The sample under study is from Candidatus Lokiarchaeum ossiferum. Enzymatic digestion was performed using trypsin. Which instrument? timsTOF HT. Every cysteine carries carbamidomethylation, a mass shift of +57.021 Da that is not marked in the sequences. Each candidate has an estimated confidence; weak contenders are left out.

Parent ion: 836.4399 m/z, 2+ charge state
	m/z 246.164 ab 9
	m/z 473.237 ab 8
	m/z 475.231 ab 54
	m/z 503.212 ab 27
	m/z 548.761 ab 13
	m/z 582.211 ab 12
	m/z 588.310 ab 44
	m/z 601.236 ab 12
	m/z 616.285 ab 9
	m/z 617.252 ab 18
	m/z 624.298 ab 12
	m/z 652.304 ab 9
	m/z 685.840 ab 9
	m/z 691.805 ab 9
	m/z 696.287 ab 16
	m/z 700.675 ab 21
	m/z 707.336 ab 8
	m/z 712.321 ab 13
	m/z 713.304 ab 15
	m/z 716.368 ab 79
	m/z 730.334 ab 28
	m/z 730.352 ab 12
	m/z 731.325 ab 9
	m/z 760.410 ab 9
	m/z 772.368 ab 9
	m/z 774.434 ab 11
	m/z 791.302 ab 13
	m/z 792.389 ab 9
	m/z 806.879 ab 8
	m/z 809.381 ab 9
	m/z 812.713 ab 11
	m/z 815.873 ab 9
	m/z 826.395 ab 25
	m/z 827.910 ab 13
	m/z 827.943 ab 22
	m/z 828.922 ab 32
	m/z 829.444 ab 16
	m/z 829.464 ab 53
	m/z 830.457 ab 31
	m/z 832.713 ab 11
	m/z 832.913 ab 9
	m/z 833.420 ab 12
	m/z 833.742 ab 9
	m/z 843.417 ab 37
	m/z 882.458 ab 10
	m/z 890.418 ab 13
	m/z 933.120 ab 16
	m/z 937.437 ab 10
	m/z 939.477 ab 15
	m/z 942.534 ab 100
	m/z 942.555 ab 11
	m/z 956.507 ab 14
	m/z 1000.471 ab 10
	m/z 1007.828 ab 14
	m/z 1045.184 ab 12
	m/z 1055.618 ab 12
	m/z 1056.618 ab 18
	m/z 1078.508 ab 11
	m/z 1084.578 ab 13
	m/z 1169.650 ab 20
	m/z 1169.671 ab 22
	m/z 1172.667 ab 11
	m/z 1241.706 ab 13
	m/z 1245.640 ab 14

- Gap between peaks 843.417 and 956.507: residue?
  The gap comes to 113.090. The residue that fits is leucine or isoleucine (L/I), residue mass 113.084.

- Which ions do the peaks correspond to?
  475.231 = y4, 588.310 = y5 +I, 716.368 = y6 +Q, 829.444 = y7 +L, 942.534 = y8 +L, 1055.618 = y9 +I, 1169.671 = y10 +N, 503.212 = b5, 617.252 = b6 +N, 730.334 = b7 +I, 843.417 = b8 +L, 956.507 = b9 +L, 1084.578 = b10 +Q, 712.321 = b7-H2O, 713.304 = b7-NH3, 826.395 = b8-NH3, 939.477 = b9-NH3, 827.910 = parent-NH3++

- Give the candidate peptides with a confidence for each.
  TTDNANILLQIDNAR (prob. 0.99)

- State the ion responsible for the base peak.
  The ion y8 accounts for m/z 942.534: the last 8 residues (LLQIDNAR), charge 1+.

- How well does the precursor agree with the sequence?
  Error in ppm: +3.9 (calculated m/z 836.4367).